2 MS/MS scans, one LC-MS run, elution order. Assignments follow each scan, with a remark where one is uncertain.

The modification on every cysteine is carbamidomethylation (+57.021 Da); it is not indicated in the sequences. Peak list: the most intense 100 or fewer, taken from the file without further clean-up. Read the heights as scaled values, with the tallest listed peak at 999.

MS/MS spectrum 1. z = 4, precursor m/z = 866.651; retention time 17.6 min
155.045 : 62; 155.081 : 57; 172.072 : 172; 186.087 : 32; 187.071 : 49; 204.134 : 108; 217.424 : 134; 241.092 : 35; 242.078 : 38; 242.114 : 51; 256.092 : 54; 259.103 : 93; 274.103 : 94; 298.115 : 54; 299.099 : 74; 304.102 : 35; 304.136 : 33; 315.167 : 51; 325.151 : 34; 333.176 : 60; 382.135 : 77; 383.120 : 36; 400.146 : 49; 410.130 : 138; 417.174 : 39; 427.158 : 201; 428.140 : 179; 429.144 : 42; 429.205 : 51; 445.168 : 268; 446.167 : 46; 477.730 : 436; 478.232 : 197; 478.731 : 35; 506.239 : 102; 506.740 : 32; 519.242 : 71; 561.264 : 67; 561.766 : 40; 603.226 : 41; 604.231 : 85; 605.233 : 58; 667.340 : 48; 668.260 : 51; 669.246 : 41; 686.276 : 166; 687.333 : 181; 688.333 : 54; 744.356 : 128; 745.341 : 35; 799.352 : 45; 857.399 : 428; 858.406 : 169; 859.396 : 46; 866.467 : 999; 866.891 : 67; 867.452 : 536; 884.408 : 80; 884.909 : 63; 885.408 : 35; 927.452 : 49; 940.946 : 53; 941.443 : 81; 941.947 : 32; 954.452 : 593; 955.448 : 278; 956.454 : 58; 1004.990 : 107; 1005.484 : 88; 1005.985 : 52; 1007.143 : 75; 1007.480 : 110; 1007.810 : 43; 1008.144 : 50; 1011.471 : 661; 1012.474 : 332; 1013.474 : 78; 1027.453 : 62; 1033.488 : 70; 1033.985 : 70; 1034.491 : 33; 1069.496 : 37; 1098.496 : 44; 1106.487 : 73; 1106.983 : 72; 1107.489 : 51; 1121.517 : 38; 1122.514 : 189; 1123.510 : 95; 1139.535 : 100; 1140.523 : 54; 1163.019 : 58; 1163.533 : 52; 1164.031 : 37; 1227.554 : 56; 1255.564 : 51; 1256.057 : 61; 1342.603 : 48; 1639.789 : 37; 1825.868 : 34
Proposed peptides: {"GNSGEP(ox)GAP(ox)GSKGDTGAKGEP(ox)GPTGIQGPP(ox)GPAGEEGK": "35%"}
Assignments: 155.045 [b(2)-17], 155.081 [int GP], 172.072 [b(2)], 186.087 [int QG], 187.071 [int GE], 204.134 [y(2)], 241.092 [b(3)-18], 242.078 [b(3)-17], 242.114 [int P(ox)GA], 256.092 [int SGE-18], 259.103 [b(3)], 274.103 [int SGE], 298.115 [b(4)-18], 299.099 [b(4)-17], 315.167 [y(3)-18], 325.151 [int GPP(ox)G], 333.176 [y(3)], 417.174 [a(5)], 427.158 [b(5)-18], 428.140 [b(5)-17], 429.144 [b(5)-17 iso1], 429.205 [y(9)^2+], 445.168 [b(5)], 477.730 [y(10)^2+], 478.232 [y(10)^2+ iso1], 478.731 [y(10)^2+ iso2], 506.239 [y(11)^2+], 506.740 [y(11)^2+ iso1], 519.242 [y(5)], 561.264 [y(12)-18^2+], 561.766 [y(12)-18^2+ iso1], 668.260 [b(8)-18], 669.246 [b(8)-17], 686.276 [b(8)], 687.333 [y(7)], 688.333 [y(7) iso1], 744.356 [y(8)], 857.399 [y(9)], 858.406 [y(9) iso1], 954.452 [y(10)], 955.448 [y(10) iso1], 956.454 [y(10) iso2], 1007.143 [y(33)^3+], 1007.480 [y(33)^3+ iso1], 1007.810 [y(33)^3+ iso2], 1008.144 [y(33)^3+ iso3], 1011.471 [y(11)], 1012.474 [y(11) iso1], 1013.474 [y(11) iso2], 1027.453 [b(23)^2+], 1106.487 [b(25)^2+], 1106.983 [b(25)^2+ iso1], 1107.489 [b(25)^2+ iso2], 1121.517 [y(12)-18], 1122.514 [y(12)-17], 1123.510 [y(12)-17 iso1], 1139.535 [y(12)], 1163.019 [b(26)^2+], 1255.564 [b(28)^2+], 1256.057 [b(28)^2+ iso1]

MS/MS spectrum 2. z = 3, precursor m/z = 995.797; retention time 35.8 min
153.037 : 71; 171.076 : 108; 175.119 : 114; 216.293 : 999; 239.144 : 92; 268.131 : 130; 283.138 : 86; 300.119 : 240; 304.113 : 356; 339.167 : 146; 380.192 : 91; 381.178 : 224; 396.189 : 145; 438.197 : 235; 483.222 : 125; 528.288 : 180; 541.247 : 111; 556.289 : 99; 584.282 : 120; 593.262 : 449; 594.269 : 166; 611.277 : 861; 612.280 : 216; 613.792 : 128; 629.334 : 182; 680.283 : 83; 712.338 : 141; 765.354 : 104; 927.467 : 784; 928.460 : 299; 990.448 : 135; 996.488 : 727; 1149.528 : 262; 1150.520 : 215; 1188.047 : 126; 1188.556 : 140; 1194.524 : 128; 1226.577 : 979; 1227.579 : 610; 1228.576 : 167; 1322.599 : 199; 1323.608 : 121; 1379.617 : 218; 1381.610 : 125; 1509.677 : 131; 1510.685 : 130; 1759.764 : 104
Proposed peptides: {"GPP(ox)GASGAPGPQGFQGPPGEP(ox)GEP(ox)GQTGPAGAR": "30%", "GP(ox)PGASGAPGPQGFQGPPGEP(ox)GEP(ox)GQTGPAGAR": "10%"}
Positional isomers that this scan does not fully resolve.
Assignments (best match): 171.076 [int P(ox)G], 175.119 [y(1)], 268.131 [b(3)], 283.138 [int GPQ], 300.119 [int GEP(ox)], 339.167 [int PP(ox)GA], 380.192 [int PGPQ], 381.178 [int PPGE], 396.189 [b(5)], 483.222 [b(6)], 528.288 [y(6)], 584.282 [int PGPQGF], 593.262 [b(8)-18], 594.269 [b(8)-18 iso1], 611.277 [b(8)], 612.280 [b(8) iso1], 613.792 [y(13)^2+], 629.334 [y(7)], 765.354 [b(10)], 927.467 [y(10)], 990.448 [b(12)], 1188.047 [y(25)^2+], 1188.556 [y(25)^2+ iso1], 1226.577 [y(13)], 1227.579 [y(13) iso1], 1228.576 [y(13) iso2], 1322.599 [b(15)], 1323.608 [b(15) iso1], 1379.617 [b(16)], 1509.677 [y(16)], 1510.685 [y(16) iso1]

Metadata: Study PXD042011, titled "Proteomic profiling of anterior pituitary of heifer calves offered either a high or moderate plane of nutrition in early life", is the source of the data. In terms of species, the sample is from Bos taurus. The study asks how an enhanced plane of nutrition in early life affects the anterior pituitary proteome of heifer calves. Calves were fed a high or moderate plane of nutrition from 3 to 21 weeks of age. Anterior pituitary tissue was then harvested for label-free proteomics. Conditions of this sample: material: anterior pituitary; time: 21 weeks of age. The proteins underwent trypsin digestion. Instrument and fragmentation method: Q Exactive HF, HCD.